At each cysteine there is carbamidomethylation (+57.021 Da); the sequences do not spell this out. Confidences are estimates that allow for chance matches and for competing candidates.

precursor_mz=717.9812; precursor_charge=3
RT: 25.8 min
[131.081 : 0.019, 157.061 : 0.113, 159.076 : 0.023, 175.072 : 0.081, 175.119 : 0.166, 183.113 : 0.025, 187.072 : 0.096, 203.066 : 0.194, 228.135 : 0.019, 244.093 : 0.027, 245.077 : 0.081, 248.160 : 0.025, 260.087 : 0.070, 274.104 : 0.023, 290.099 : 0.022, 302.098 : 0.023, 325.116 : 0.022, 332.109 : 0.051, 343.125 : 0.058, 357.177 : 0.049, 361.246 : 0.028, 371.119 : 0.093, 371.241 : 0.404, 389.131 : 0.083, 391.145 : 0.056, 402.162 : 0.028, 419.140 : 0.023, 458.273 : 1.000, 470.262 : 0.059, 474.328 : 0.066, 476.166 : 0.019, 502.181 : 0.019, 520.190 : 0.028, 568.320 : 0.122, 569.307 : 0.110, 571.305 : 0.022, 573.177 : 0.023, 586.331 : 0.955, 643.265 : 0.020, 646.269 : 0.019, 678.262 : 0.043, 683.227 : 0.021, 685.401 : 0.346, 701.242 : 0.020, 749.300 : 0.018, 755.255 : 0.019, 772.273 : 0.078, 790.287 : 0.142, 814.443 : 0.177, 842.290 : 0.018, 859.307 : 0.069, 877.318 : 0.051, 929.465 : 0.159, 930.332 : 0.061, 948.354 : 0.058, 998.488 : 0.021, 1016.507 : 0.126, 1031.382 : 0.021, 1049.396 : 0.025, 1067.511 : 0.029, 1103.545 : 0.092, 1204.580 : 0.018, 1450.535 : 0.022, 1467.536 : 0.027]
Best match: SDGESDQASATSSDEVQSPVR - near certain, 99%
Chemical formula: C83H134N26O41
Monoisotopic mass: 2150.9200 Da
Error: +0.8 ppm
Bonds covered: 16 of 20
Source protein: Cyclin-dependent kinase 16 (CDK16, Q00536)
Residues the ladder does not order: S1-D2, D6-A8, P19-V20
Fragment assignments:
  131.081 internal AS-CO
  159.076 internal AS
  175.072 a2
  175.119 y1
  187.072 internal GE
  203.066 b2
  228.135 internal VQ
  244.093 internal DQ
  245.077 internal DE
  260.087 b3
  274.104 internal GES
  290.099 internal SSD
  302.098 internal DGE
  332.109 internal ESD
  357.177 internal EVQ
  371.119 b4-H2O
  371.241 y3
  389.131 b4
  391.145 internal TSSD
  402.162 internal SDQA
  419.140 internal SSDE
  458.273 y4
  476.166 b5
  568.320 y5-H2O
  569.307 y5-NH3
  573.177 b6-H2O
  586.331 y5
  685.401 y6
  701.242 b7-H2O
  772.273 b8-H2O
  790.287 b8
  814.443 y7
  859.307 b9-H2O
  877.318 b9
  929.465 y8
  948.354 b10
  998.488 y9-H2O
  1016.507 y9
  1049.396 b11
  1204.580 y11
  1467.536 b15

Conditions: This one is from Homo sapiens. The experiment used HCD for fragmentation.